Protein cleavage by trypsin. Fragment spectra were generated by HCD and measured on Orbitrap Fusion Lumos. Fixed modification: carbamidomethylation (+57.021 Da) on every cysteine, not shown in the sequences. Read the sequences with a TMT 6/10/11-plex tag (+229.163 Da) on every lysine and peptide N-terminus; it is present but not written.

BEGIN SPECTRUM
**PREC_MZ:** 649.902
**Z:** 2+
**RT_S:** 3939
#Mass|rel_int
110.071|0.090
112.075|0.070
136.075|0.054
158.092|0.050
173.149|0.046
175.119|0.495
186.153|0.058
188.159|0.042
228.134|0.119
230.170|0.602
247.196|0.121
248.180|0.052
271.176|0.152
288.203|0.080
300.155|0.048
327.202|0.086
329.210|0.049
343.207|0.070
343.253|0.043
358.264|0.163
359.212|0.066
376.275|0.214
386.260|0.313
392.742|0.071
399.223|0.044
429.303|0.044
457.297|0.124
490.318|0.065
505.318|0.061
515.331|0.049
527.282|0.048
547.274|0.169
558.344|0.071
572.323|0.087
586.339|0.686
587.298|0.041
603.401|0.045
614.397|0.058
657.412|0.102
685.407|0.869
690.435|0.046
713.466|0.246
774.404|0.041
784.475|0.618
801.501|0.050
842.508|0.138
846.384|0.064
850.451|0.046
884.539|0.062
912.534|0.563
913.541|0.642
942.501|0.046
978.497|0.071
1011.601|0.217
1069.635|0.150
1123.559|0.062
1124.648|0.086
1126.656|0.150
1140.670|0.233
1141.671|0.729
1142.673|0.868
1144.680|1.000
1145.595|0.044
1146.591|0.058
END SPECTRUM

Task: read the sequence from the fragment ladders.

With m/z 649.902 and charge 2+, the precursor has a neutral mass of 1297.789 Da.

y ladder as read from the C-terminus, with water plus a proton (19.018) as the base:
y1 175.119: +156.101 = R
y2 288.203: +113.084 = L/I
y4 515.331: +227.128 = a gap that may be A + R, or L/I + N, or Q + V (this step gives no order)
y5 614.397: +99.066 = V
y6 713.466: +99.069 = V
y7 842.508: +129.042 = E
Step from the final y ion to the whole peptide (MH+): 456.29 = a gap that may be A + R, or L/I + N, or Q + V, after taking off the terminal +229.16 (this step gives no order)

Series: b; read from: N-terminus; start: a proton (1.007):
b2 457.297: +456.290 = a gap that may be A + R, or L/I + N, or Q + V, after taking off the terminal +229.16 (this step gives no order)
b3 586.339: +129.042 = E
b4 685.407: +99.068 = V
b5 784.475: +99.068 = V
b6 912.534: +128.059 = Q
b7 1011.601: +99.067 = V
From the final b ion to the full peptide (MH+, water subtracted): 269.19 = a gap that may be L/I + R (this step gives no order)

Sequence with mass gaps: <456.290>EVVQVLR. L stands for leucine or isoleucine, which have the same mass.

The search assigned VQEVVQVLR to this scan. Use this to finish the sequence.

456.290: (tmt)-VQ, 456.290 by calculation
Calculated mass 1297.792 Da; observed 1297.789 Da.

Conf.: 99%
Ions assigned:
- 158.092: y1-NH3
- 175.119: y1
- 230.170: whole tag
- 271.176: y2-NH3
- 288.203: y2
- 327.202: internal VVQ
- 429.303: a2
- 457.297: b2
- 515.331: y4
- 558.344: a3
- 586.339: b3
- 614.397: y5
- 657.412: a4
- 685.407: b4
- 713.466: y6
- 784.475: b5
- 842.508: y7
- 884.539: a6
- 912.534: b6
- 913.541: b6 13C
- 1011.601: b7